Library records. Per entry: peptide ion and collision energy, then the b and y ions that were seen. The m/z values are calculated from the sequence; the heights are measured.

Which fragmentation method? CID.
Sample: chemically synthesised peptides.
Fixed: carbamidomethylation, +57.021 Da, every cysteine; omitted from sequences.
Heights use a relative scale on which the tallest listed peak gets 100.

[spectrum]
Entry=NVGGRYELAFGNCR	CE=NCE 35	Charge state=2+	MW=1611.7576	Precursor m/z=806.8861
# MZ | Relative intensity | annotation
271.1401 | 1 | b3
328.1616 | 3 | b4
335.1496 | 5 | y2
419.2054 | 2 | y7++
445.2299 | 3 | b8++
449.1925 | 7 | y3
484.2627 | 18 | b5
506.2140 | 34 | y4
554.2827 | 2 | b10++
582.7935 | 3 | b11++
643.3090 | 9 | y10++
647.3260 | 16 | b6
653.2824 | 55 | y5
671.8197 | 11 | y11++
700.3304 | 17 | y12++
719.8303 | 6 | b13++
724.3195 | 54 | y6
749.8646 | 15 | y13++
776.3686 | 100 | b7
837.4036 | 97 | y7
889.4526 | 27 | b8
960.4897 | 47 | b9
966.4462 | 30 | y8
1107.5582 | 37 | b10
1129.5095 | 56 | y9
1164.5796 | 15 | b11
1278.6226 | 14 | b12
1285.6106 | 2 | y10
1342.6321 | 2 | y11
1399.6536 | 1 | y12
1438.6532 | 9 | b13
1498.7219 | 1 | y13

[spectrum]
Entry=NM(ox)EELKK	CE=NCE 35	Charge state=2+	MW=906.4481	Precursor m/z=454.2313
# MZ | Relative intensity | annotation
147.1128 | 23 | y1
259.1708 | 2 | y4++
262.0856 | 34 | b2
275.2078 | 12 | y2
323.6921 | 1 | y5++
381.1786 | 4 | b6++
388.2918 | 34 | y3
391.1282 | 26 | b3
397.2098 | 61 | y6++
517.3344 | 23 | y4
520.1708 | 33 | b4
633.2549 | 35 | b5
646.3770 | 100 | y5
761.3498 | 12 | b6
793.4124 | 7 | y6

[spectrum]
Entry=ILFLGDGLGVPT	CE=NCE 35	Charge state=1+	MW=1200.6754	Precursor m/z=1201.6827
# MZ | Relative intensity | annotation
373.2082 | 1 | y4
374.2438 | 1 | b3
486.2922 | 1 | y5
487.3279 | 1 | b4
543.3137 | 1 | y6
544.3494 | 1 | b5
658.3406 | 1 | y7
659.3763 | 1 | b6
715.3621 | 1 | y8
716.3978 | 2 | b7
828.4462 | 1 | y9
829.4818 | 5 | b8
886.5033 | 7 | b9
975.5146 | 1 | y10
985.5717 | 100 | b10
1082.6245 | 1 | b11
1088.5986 | 1 | y11

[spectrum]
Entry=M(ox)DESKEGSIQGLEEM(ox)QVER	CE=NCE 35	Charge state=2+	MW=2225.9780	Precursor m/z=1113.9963
# MZ | Relative intensity | annotation
392.1122 | 6 | b3
403.2299 | 4 | y3
479.1442 | 7 | b4
497.2133 | 1 | b9++
531.2885 | 8 | y4
561.2426 | 1 | b10++
589.7534 | 3 | b11++
607.2392 | 6 | b5
646.2953 | 1 | b12++
674.3323 | 1 | y11++
678.3239 | 16 | y5
736.2818 | 22 | b6
746.3590 | 1 | y13++
775.3380 | 2 | b14++
793.3033 | 6 | b7
807.3665 | 33 | y6
874.9278 | 18 | y15++
880.3353 | 7 | b8
912.8849 | 2 | b16++
918.4438 | 66 | y16++
936.4091 | 48 | y7
962.4191 | 1 | b17++
982.9651 | 100 | y17++
993.4194 | 19 | b9
1026.9404 | 2 | b18++
1040.4786 | 10 | y18++
1106.5146 | 13 | y9
1121.4779 | 5 | b10
1178.4994 | 3 | b11
1234.5732 | 42 | y10
1291.5835 | 12 | b12
1347.6573 | 22 | y11
1420.6261 | 16 | b13
1434.6893 | 18 | y12
1491.7108 | 60 | y13
1549.6687 | 14 | b14
1620.7534 | 39 | y14
1696.7041 | 2 | b15
1748.8484 | 3 | y15
1824.7626 | 2 | b16
1835.8804 | 2 | y16
1923.8311 | 2 | b17
1964.9230 | 1 | y17

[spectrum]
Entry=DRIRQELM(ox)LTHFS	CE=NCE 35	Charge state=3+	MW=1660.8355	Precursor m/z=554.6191
# MZ | Relative intensity | annotation
193.1133 | 1 | b3++
195.5922 | 1 | y3++
246.1161 | 1 | y4++
253.1183 | 11 | y2
271.1639 | 1 | b4++
272.1353 | 1 | b2
335.1932 | 1 | b5++
376.1758 | 1 | y6++
385.2194 | 1 | b3
390.1772 | 2 | y3
399.7145 | 4 | b6++
432.7178 | 6 | y7++
456.2565 | 20 | b7++
491.2249 | 3 | y4
497.2391 | 7 | y8++
529.7742 | 5 | b8++
541.3205 | 5 | b4
561.2684 | 1 | y9++
586.3162 | 6 | b9++
604.3090 | 1 | y5
636.8401 | 27 | b10++
639.3190 | 3 | y10++
669.3791 | 2 | b5
695.8610 | 2 | y11++
705.3695 | 100 | b11++
751.3444 | 2 | y6
778.9037 | 3 | b12++
798.4217 | 1 | b6
864.4284 | 2 | y7
911.5057 | 1 | b7
993.4710 | 1 | y8
1058.5411 | 1 | b8
1121.5295 | 1 | y9
1171.6252 | 1 | b9
1272.6729 | 1 | b10

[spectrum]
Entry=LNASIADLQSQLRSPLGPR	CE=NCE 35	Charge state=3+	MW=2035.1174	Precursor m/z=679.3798
# MZ | Relative intensity | annotation
228.1343 | 6 | b2
270.1686 | 1 | y5++
272.1717 | 1 | y2
299.1714 | 4 | b3
329.1932 | 1 | y3
386.2034 | 3 | b4
391.7352 | 1 | y7++
442.2773 | 1 | y4
448.2773 | 2 | y8++
499.2875 | 6 | b5
512.3065 | 3 | y9++
539.3300 | 1 | y5
555.8226 | 6 | y10++
570.3246 | 2 | b6
619.8518 | 8 | y11++
626.3621 | 4 | y6
676.3939 | 1 | y12++
733.9073 | 26 | y13++
749.4046 | 1 | b14++
769.4259 | 100 | y14++
782.4631 | 1 | y7
798.4356 | 2 | b8
825.9680 | 34 | y15++
854.4730 | 1 | b16++
869.4839 | 53 | y16++
895.5472 | 1 | y8
926.4942 | 3 | b9
931.5101 | 1 | b18++
962.0240 | 6 | y18++
1013.5262 | 1 | b10
1023.6058 | 1 | y9
1110.6378 | 1 | y10
1141.5848 | 1 | b11
1238.6964 | 1 | y11
1254.6688 | 1 | b12
1497.8020 | 1 | b14

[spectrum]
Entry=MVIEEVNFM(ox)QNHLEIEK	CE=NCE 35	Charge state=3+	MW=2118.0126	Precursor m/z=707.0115
# MZ | Relative intensity | annotation
231.1162 | 5 | b2
276.1554 | 1 | y2
316.1867 | 1 | y5++
344.2002 | 2 | b3
384.7162 | 1 | y6++
389.2395 | 1 | y3
473.2428 | 2 | b4
505.7669 | 1 | y8++
518.2820 | 1 | y4
579.2846 | 2 | y9++
602.2854 | 2 | b5
652.8188 | 3 | y10++
701.3538 | 1 | b6
759.3745 | 12 | y12++
768.4250 | 1 | y6
801.3762 | 1 | b13++
815.3968 | 1 | b7
823.8958 | 18 | y13++
865.8975 | 1 | b14++
882.4680 | 1 | y7
888.4171 | 34 | y14++
922.4395 | 1 | b15++
944.9591 | 100 | y15++
962.4652 | 1 | b8
986.9608 | 1 | b16++
994.4933 | 8 | y16++
1010.5266 | 1 | y8
1109.5006 | 1 | b9
1157.5619 | 1 | y9
1237.5592 | 1 | b10
1304.6304 | 1 | y10
1351.6021 | 1 | b11
1730.7876 | 1 | b14

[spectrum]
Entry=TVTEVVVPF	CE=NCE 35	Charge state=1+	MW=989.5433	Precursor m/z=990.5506
# MZ | Relative intensity | annotation
302.1711 | 1 | b3
362.2074 | 9 | y3
431.2137 | 1 | b4
461.2758 | 1 | y4
530.2820 | 7 | b5
560.3442 | 4 | y5
629.3505 | 73 | b6
689.3868 | 1 | y6
728.4189 | 100 | b7
790.4345 | 4 | y7
825.4716 | 21 | b8
889.5029 | 1 | y8

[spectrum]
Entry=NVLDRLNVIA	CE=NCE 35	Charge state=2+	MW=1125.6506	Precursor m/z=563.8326
# MZ | Relative intensity | annotation
203.1390 | 10 | y2
214.1186 | 4 | b2
302.2074 | 2 | y3
327.2027 | 3 | b3
343.2214 | 1 | y6++
356.2110 | 1 | b6++
400.7349 | 1 | y7++
413.2325 | 1 | b7++
416.2504 | 2 | y4
442.2296 | 1 | b4
457.2769 | 1 | y8++
462.7667 | 45 | b8++
506.8111 | 1 | y9++
519.3087 | 100 | b9++
529.3344 | 1 | y5
598.3307 | 1 | b5
685.4355 | 1 | y6
711.4148 | 4 | b6
800.4625 | 4 | y7
825.4577 | 6 | b7
913.5466 | 14 | y8
924.5261 | 42 | b8
1037.6102 | 1 | b9

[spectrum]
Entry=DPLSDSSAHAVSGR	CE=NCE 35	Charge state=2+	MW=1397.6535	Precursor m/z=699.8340
# MZ | Relative intensity | annotation
213.0870 | 1 | b2
232.1404 | 1 | y2
319.1725 | 6 | y3
326.1711 | 3 | b3
349.1906 | 1 | y7++
392.7067 | 1 | y8++
413.2031 | 4 | b4
418.2408 | 5 | y4
436.2227 | 2 | y9++
489.2780 | 8 | y5
491.2173 | 1 | b10++
493.7361 | 1 | y10++
528.2300 | 4 | b5
537.2521 | 7 | y11++
540.7515 | 1 | b11++
584.2675 | 1 | b12++
593.7942 | 10 | y12++
612.7782 | 1 | b13++
615.2620 | 3 | b6
626.3369 | 11 | y6
642.3206 | 100 | y13++
697.3740 | 1 | y7
702.2941 | 1 | b7
773.3312 | 2 | b8
784.4060 | 5 | y8
871.4380 | 11 | y9
910.3901 | 4 | b9
981.4272 | 4 | b10
986.4650 | 8 | y10
1073.4971 | 14 | y11
1080.4956 | 7 | b11
1167.5277 | 1 | b12
1186.5811 | 1 | y12
1224.5491 | 1 | b13

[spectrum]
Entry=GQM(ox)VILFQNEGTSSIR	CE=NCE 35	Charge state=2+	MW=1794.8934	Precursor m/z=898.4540
# MZ | Relative intensity | annotation
288.2030 | 3 | y2
333.1227 | 7 | b3
375.2350 | 10 | y3
432.1911 | 10 | b4
432.2145 | 10 | y8++
462.2671 | 14 | y4
496.2438 | 1 | y9++
545.2752 | 28 | b5
563.3148 | 11 | y5
569.7780 | 1 | y10++
620.3362 | 33 | y6
626.3200 | 1 | y11++
658.3593 | 35 | b6
682.8621 | 3 | y12++
732.3963 | 2 | y13++
749.3788 | 22 | y7
805.4277 | 52 | b7
863.4218 | 53 | y8
869.9432 | 9 | y15++
933.4863 | 18 | b8
991.4803 | 61 | y9
1047.5292 | 10 | b9
1138.5487 | 100 | y10
1176.5718 | 16 | b10
1233.5933 | 8 | b11
1251.6328 | 91 | y11
1334.6409 | 10 | b12
1364.7168 | 27 | y12
1421.6730 | 6 | b13
1463.7853 | 7 | y13
1508.7050 | 3 | b14
1610.8207 | 1 | y14
1621.7891 | 5 | b15